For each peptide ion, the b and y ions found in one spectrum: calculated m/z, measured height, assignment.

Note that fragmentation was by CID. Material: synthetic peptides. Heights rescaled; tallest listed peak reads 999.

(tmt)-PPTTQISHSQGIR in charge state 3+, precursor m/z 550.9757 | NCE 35
(175.119, 130) "y1"
(288.203, 40) "y2"
(327.223, 70) "b1"
(345.224, 330) "y3"
(349.191, 280) "y6(2+)"
(392.707, 290) "y7(2+)"
(424.276, 10) "b2"
(449.249, 140) "y8(2+)"
(473.283, 410) "y4"
(513.278, 70) "y9(2+)"
(525.323, 400) "b3"
(560.315, 749) "y5"
(563.802, 30) "y10(2+)"
(589.822, 140) "b9(2+)"
(614.326, 20) "y11(2+)"
(626.371, 260) "b4"
(653.851, 100) "b10(2+)"
(662.852, 80) "y12(2+)"
(682.362, 999) "b11(2+)"
(697.374, 729) "y6"
(738.904, 350) "b12(2+)"
(754.430, 839) "b5"
(784.406, 959) "y7"
(867.514, 280) "b6"
(897.490, 200) "y8"
(954.546, 240) "b7"
(1025.549, 30) "y9"

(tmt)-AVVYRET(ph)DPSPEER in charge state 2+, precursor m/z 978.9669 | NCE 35
(304.162, 20) "y2"
(499.344, 10) "b3"
(530.257, 40) "y4"
(662.407, 10) "b4"
(714.342, 999) "y6"
(818.509, 10) "b5"
(829.369, 150) "y7"
(947.551, 220) "b6"
(1128.565, 10) "b7"
(1243.592, 509) "b8"
(1653.772, 10) "b12"
(1782.815, 10) "b13"

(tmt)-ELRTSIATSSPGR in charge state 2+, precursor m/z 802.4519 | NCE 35
(329.193, 38) "y3"
(359.213, 76) "b1"
(416.225, 25) "y4"
(472.297, 38) "b2"
(503.257, 38) "y5"
(551.327, 25) "b8(2+)"
(566.807, 25) "y11(2+)"
(594.843, 25) "b9(2+)"
(604.305, 38) "y6"
(623.349, 999) "y12(2+)"
(628.398, 51) "b3"
(638.359, 51) "b10(2+)"
(675.342, 51) "y7"
(686.885, 25) "b11(2+)"
(715.396, 139) "b12(2+)"
(729.446, 25) "b4"
(788.426, 38) "y8"
(816.478, 13) "b5"
(875.458, 63) "y9"
(929.562, 13) "b6"
(976.506, 152) "y10"
(1000.599, 25) "b7"
(1101.646, 13) "b8"
(1188.679, 25) "b9"
(1245.691, 63) "y12"
(1275.711, 76) "b10"
(1429.785, 63) "b12"

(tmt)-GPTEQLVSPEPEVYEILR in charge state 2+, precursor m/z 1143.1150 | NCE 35
(401.287, 50) "y3"
(485.292, 40) "b3"
(530.330, 20) "y4"
(614.335, 260) "b4"
(693.393, 40) "y5"
(715.880, 20) "y12(2+)"
(742.393, 400) "b5"
(792.461, 210) "y6"
(855.477, 589) "b6"
(921.504, 10) "y7"
(954.546, 879) "b7"
(1018.557, 719) "y8"
(1041.578, 539) "b8"
(1147.599, 20) "y9"
(1244.652, 699) "y10"
(1267.673, 440) "b10"
(1331.684, 999) "y11"
(1430.753, 400) "y12"
(1493.769, 90) "b12"
(1543.837, 210) "y13"
(1592.837, 60) "b13"
(1671.895, 150) "y14"
(1755.900, 30) "b14"
(1800.938, 40) "y15"
(1884.943, 70) "b15"
(1901.985, 20) "y16"
(1998.027, 20) "b16"
(1999.038, 70) "y17"

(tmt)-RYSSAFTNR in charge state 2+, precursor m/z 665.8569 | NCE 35
(289.162, 20) "y2"
(386.271, 130) "b1"
(390.210, 20) "y3"
(471.256, 30) "b6(2+)"
(521.780, 50) "b7(2+)"
(537.278, 40) "y4"
(549.335, 30) "b2"
(578.801, 170) "b8(2+)"
(608.315, 80) "y5"
(636.367, 999) "b3"
(695.347, 40) "y6"
(723.399, 20) "b4"
(782.379, 60) "y7"
(794.436, 30) "b5"
(941.504, 50) "b6"
(945.442, 320) "y8"
(1042.552, 30) "b7"
(1156.595, 230) "b8"

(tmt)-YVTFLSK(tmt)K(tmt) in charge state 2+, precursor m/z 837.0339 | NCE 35
(376.276, 310) "y1"
(393.234, 759) "b1"
(467.328, 60) "y4(2+)"
(492.302, 440) "b2"
(540.863, 170) "y5(2+)"
(591.387, 170) "y6(2+)"
(593.350, 500) "b3"
(640.921, 250) "y7(2+)"
(649.400, 230) "b7(2+)"
(733.534, 519) "y2"
(740.418, 529) "b4"
(820.566, 909) "y3"
(853.502, 410) "b5"
(933.650, 470) "y4"
(940.534, 290) "b6"
(1080.718, 699) "y5"
(1181.766, 999) "y6"
(1280.834, 639) "y7"
(1297.792, 270) "b7"

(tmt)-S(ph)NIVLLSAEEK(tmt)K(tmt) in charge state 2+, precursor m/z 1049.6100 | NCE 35
(376.276, 100) "y1"
(397.169, 30) "b1"
(575.348, 10) "y6(2+)"
(624.296, 80) "b3"
(631.890, 10) "y7(2+)"
(688.432, 30) "y8(2+)"
(723.364, 170) "b4"
(733.534, 210) "y2"
(737.966, 40) "y9(2+)"
(794.508, 10) "y10(2+)"
(836.448, 150) "b5"
(851.529, 350) "y11(2+)"
(861.976, 999) "b11(2+)"
(862.576, 350) "y3"
(949.532, 280) "b6"
(991.619, 939) "y4"
(1062.656, 150) "y5"
(1149.688, 410) "y6"
(1236.644, 90) "b9"
(1262.772, 200) "y7"
(1365.686, 70) "b10"
(1375.856, 270) "y8"
(1474.925, 150) "y9"
(1588.009, 20) "y10"
(1702.052, 70) "y11"
(1722.944, 40) "b11"

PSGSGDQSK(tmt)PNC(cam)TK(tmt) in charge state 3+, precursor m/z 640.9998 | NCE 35
(242.114, 10) "b3"
(329.146, 30) "b4"
(376.276, 100) "y1"
(386.167, 30) "b5"
(424.729, 270) "y5(2+)"
(477.323, 120) "y2"
(501.194, 240) "b6"
(537.275, 769) "b9(2+)"
(585.801, 30) "b10(2+)"
(603.357, 280) "y6(2+)"
(629.253, 230) "b7"
(637.354, 10) "y3"
(646.873, 30) "y7(2+)"
(710.903, 559) "y8(2+)"
(716.285, 30) "b8"
(722.838, 20) "b12(2+)"
(751.397, 60) "y4"
(768.416, 130) "y9(2+)"
(773.362, 20) "b13(2+)"
(796.927, 240) "y10(2+)"
(840.443, 120) "y11(2+)"
(848.450, 999) "y5"
(868.954, 350) "y12(2+)"
(912.470, 210) "y13(2+)"
(1073.542, 60) "b9"

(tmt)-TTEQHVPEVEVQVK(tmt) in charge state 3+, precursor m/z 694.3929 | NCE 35
(331.218, 20) "b1"
(376.276, 280) "y1"
(413.716, 859) "b5(2+)"
(432.266, 20) "b2"
(463.251, 430) "b6(2+)"
(465.795, 20) "y6(2+)"
(475.344, 250) "y2"
(511.777, 10) "b7(2+)"
(561.308, 210) "b3"
(576.298, 100) "b8(2+)"
(578.842, 999) "y8(2+)"
(603.403, 380) "y3"
(625.833, 180) "b9(2+)"
(628.377, 100) "y9(2+)"
(689.367, 50) "b4"
(702.471, 200) "y4"
(739.888, 360) "b11(2+)"
(760.935, 30) "y11(2+)"
(803.917, 340) "b12(2+)"
(826.426, 240) "b5"
(831.514, 190) "y5"
(853.452, 300) "b13(2+)"
(925.494, 999) "b6"
(930.582, 90) "y6"
(1059.625, 20) "y7"
(1156.677, 679) "y8"
(1255.746, 10) "y9"

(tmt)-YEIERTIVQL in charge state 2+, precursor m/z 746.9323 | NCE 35
(260.160, 30) "y2"
(359.229, 30) "y3"
(365.235, 80) "y6(2+)"
(393.234, 190) "b1"
(460.756, 160) "b5(2+)"
(472.313, 20) "y4"
(511.279, 170) "b6(2+)"
(522.276, 430) "b2"
(550.819, 40) "y9(2+)"
(567.821, 370) "b7(2+)"
(573.361, 20) "y5"
(617.356, 480) "b8(2+)"
(635.360, 180) "b3"
(681.385, 999) "b9(2+)"
(729.462, 320) "y6"
(764.403, 370) "b4"
(858.504, 160) "y7"
(920.504, 50) "b5"
(971.588, 400) "y8"
(1021.552, 30) "b6"
(1100.631, 350) "y9"
(1134.636, 130) "b7"
(1233.704, 280) "b8"
(1361.763, 20) "b9"

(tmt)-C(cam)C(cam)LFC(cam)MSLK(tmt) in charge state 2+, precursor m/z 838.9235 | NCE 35
(376.276, 999) "y1"
(390.201, 270) "b1"
(489.360, 370) "y2"
(507.769, 20) "y6(2+)"
(550.232, 460) "b2"
(564.311, 20) "y7(2+)"
(576.392, 539) "y3"
(644.327, 40) "y8(2+)"
(663.316, 529) "b3"
(707.432, 440) "y4"
(810.384, 689) "b4"
(867.463, 779) "y5"
(970.415, 460) "b5"
(1014.531, 819) "y6"
(1101.455, 300) "b6"
(1127.615, 340) "y7"
(1188.487, 480) "b7"
(1287.646, 480) "y8"
(1301.571, 569) "b8"

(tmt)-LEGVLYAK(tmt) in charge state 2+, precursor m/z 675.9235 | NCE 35
(343.254, 500) "b1"
(376.276, 859) "y1"
(411.768, 40) "y5(2+)"
(440.279, 40) "y6(2+)"
(447.313, 579) "y2"
(472.297, 799) "b2"
(504.800, 40) "y7(2+)"
(529.318, 539) "b3"
(610.376, 999) "y3"
(628.387, 919) "b4"
(723.460, 959) "y4"
(741.471, 859) "b5"
(822.529, 160) "y5"
(879.550, 879) "y6"
(904.534, 679) "b6"
(975.571, 320) "b7"
(1008.593, 699) "y7"